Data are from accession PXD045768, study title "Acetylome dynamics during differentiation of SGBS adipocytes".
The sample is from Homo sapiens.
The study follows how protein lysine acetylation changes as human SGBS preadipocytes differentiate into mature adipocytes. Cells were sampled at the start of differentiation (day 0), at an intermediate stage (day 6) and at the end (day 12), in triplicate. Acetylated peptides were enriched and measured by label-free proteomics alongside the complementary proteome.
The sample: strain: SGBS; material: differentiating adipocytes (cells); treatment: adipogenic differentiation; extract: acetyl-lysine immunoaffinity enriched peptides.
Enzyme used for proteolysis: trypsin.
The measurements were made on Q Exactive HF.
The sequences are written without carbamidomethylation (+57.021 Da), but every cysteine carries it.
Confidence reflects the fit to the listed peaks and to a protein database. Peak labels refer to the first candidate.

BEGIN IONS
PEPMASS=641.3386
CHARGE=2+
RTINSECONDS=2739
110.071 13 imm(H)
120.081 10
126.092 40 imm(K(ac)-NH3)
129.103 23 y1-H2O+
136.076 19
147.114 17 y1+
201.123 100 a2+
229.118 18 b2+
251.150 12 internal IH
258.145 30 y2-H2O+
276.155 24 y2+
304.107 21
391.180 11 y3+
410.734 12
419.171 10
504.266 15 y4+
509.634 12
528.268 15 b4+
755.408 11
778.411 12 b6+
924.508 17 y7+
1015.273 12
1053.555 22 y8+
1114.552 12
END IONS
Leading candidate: DLEK[+42.0106]IHLDEK
P(correct): 0.99
Modified residues: acetylation on K4; Formula: C56H92N14O20; Calculated monoisotopic mass: 1280.6612 Da; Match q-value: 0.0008; Source protein: Transaldolase (TALDO1, P37837); Taxon: Homo sapiens; Peptide ends: one end was not made by the enzyme; Stretches of unproven order: D1-L2, I5-H6